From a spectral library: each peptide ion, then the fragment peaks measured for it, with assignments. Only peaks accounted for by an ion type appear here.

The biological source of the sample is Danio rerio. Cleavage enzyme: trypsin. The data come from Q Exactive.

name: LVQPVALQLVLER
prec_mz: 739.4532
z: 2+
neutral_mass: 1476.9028
data:
  - {mass: 102.055, i: 6, ion: "immonium E"}
  - {mass: 175.118, i: 25, ion: "y1"}
  - {mass: 185.164, i: 30, ion: "a2"}
  - {mass: 213.158, i: 21, ion: "b2"}
  - {mass: 268.164, i: 8, ion: "int. PVA"}
  - {mass: 341.216, i: 11, ion: "b3"}
  - {mass: 417.245, i: 8, ion: "y3"}
  - {mass: 516.306, i: 6, ion: "y4"}
  - {mass: 624.374, i: 36, ion: "y11-H2O++"}
  - {mass: 629.395, i: 7, ion: "y5"}
  - {mass: 757.453, i: 15, ion: "y6"}
  - {mass: 870.537, i: 14, ion: "y7"}
  - {mass: 941.574, i: 23, ion: "y8"}
  - {mass: 1040.643, i: 11, ion: "y9"}
  - {mass: 1137.692, i: 100, ion: "y10"}
  - {mass: 1248.729, i: 5, ion: "y11-NH3"}
  - {mass: 1265.752, i: 8, ion: "y11"}
Est. probability: 90%

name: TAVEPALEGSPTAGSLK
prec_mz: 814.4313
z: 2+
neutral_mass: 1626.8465
data:
  - {mass: 129.102, i: 2, ion: "y1-H2O"}
  - {mass: 130.086, i: 2, ion: "y1-NH3"}
  - {mass: 141.102, i: 10, ion: "int. PA-CO"}
  - {mass: 143.118, i: 3, ion: "int. AV-CO"}
  - {mass: 145.097, i: 20, ion: "a2"}
  - {mass: 147.112, i: 3, ion: "y1"}
  - {mass: 157.133, i: 4, ion: "int. AL-CO"}
  - {mass: 169.097, i: 20, ion: "int. PA"}
  - {mass: 171.113, i: 3, ion: "int. AV"}
  - {mass: 173.092, i: 60, ion: "b2"}
  - {mass: 185.128, i: 3, ion: "int. AL"}
  - {mass: 201.123, i: 5, ion: "int. SL"}
  - {mass: 215.138, i: 2, ion: "int. LE-CO"}
  - {mass: 229.118, i: 20, ion: "int. VE"}
  - {mass: 243.133, i: 3, ion: "int. LE"}
  - {mass: 252.134, i: 4, ion: "int. PTA-H2O"}
  - {mass: 254.149, i: 4, ion: "b3-H2O"}
  - {mass: 270.143, i: 2, ion: "int. PTA"}
  - {mass: 272.160, i: 39, ion: "b3"}
  - {mass: 282.181, i: 12, ion: "int. PAL"}
  - {mass: 300.156, i: 4, ion: "int. AVE"}
  - {mass: 347.228, i: 2, ion: "y3"}
  - {mass: 373.208, i: 6, ion: "a4"}
  - {mass: 401.202, i: 14, ion: "b4"}
  - {mass: 404.249, i: 7, ion: "y4"}
  - {mass: 411.223, i: 11, ion: "int. EPAL"}
  - {mass: 468.245, i: 2, ion: "int. PALEG"}
  - {mass: 475.288, i: 8, ion: "y5"}
  - {mass: 551.283, i: 2, ion: "b6-H2O"}
  - {mass: 555.277, i: 3, ion: "int. PALEGS"}
  - {mass: 569.292, i: 3, ion: "b6"}
  - {mass: 605.329, i: 3, ion: "y13-H2O++"}
  - {mass: 614.331, i: 32, ion: "y13++"}
  - {mass: 655.381, i: 3, ion: "y7-H2O"}
  - {mass: 664.365, i: 2, ion: "b7-H2O"}
  - {mass: 673.387, i: 40, ion: "y7"}
  - {mass: 682.377, i: 2, ion: "b7"}
  - {mass: 760.417, i: 11, ion: "y8"}
  - {mass: 799.429, i: 3, ion: "y9-H2O"}
  - {mass: 817.440, i: 60, ion: "y9"}
  - {mass: 928.470, i: 10, ion: "y10-H2O"}
  - {mass: 946.482, i: 43, ion: "y10"}
  - {mass: 1059.568, i: 29, ion: "y11"}
  - {mass: 1130.604, i: 14, ion: "y12"}
  - {mass: 1209.644, i: 7, ion: "y13-H2O"}
  - {mass: 1227.657, i: 100, ion: "y13"}
  - {mass: 1338.694, i: 5, ion: "y14-H2O"}
  - {mass: 1356.705, i: 10, ion: "y14"}
  - {mass: 1455.761, i: 2, ion: "y15"}
Est. probability: 99%